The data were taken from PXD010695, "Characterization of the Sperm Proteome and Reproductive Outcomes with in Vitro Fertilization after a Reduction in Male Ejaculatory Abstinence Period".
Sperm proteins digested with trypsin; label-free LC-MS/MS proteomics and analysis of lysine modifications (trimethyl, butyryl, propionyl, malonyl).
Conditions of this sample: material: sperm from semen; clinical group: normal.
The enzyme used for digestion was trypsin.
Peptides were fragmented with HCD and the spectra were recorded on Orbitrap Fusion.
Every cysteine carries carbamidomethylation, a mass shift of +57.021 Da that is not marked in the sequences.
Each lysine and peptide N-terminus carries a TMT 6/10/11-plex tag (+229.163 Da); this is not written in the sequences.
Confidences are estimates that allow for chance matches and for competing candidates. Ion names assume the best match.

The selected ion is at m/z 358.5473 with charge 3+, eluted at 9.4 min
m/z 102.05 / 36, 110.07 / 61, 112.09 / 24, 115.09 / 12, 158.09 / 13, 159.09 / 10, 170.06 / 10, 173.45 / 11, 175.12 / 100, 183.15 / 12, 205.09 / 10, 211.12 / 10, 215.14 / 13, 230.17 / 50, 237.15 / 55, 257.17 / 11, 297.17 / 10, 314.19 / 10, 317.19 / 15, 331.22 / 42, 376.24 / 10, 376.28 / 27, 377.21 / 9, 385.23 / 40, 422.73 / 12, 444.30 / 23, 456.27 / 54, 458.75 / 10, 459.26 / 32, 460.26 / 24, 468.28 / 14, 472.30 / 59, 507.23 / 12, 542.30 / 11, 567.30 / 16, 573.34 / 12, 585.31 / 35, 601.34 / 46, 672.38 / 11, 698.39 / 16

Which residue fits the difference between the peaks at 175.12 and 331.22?
Gap: 156.10 | Match: arginine (R) | Residue mass: 156.10

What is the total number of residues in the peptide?
The peptide is 7 residues long.

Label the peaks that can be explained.
175.12: y1 +R, 331.22: y2 +R, 237.15: y4++ +AA, 472.30: b2 +EI, 601.34: b3 +E, 672.38: b4 +A, 158.09: y1-NH3, 314.19: y2-NH3, 385.23: y3-NH3, 456.27: y4-NH3, 585.31: y5-NH3, 698.39: y6-NH3, 444.30: a2, 573.34: a3, 102.05: Imm-E, 112.09: Imm-R-NH3, 230.17: intact tag

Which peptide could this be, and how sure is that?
{"EIEAARR": "98%"}